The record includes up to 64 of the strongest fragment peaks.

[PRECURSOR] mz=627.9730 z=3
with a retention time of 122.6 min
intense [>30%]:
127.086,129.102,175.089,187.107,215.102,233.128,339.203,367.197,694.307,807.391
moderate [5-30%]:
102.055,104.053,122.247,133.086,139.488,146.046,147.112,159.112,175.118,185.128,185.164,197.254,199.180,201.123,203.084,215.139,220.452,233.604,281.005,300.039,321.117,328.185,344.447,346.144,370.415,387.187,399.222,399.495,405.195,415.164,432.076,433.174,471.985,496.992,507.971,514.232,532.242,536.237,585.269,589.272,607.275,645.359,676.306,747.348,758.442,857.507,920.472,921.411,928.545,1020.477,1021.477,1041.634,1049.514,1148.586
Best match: AMSVMDVVELISAMEEK, 99%
PTMs: none
Error: +2.0 ppm
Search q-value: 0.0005
Source protein: Large ribosomal subunit protein bL12 (rplL, P0A7K4)
Protein positions: 14-30
Cleavage: one end was not made by the enzyme
Peak assignments: 102.055 is immonium E, 104.053 is immonium M, 129.102 is y1-H2O, 147.112 is y1, 175.089 is a2, 203.084 is b2, 328.185 is int(VVE), 346.144 is int(VMD), 387.187 is y3-H2O, 405.195 is y3, 433.174 is int(SVMD), 536.237 is y4, 589.272 is y5-H2O, 607.275 is y5, 694.307 is y6, 807.391 is y7, 920.472 is y8, 1049.514 is y9, 1148.586 is y10

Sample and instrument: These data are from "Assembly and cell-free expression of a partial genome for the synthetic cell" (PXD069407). Experimental condition: material: cell-free expression reaction (PURE system); time: 16 h at 37 °C; extract: tryptic digest. Proteolytic enzyme: trypsin. Recorded on Q Exactive.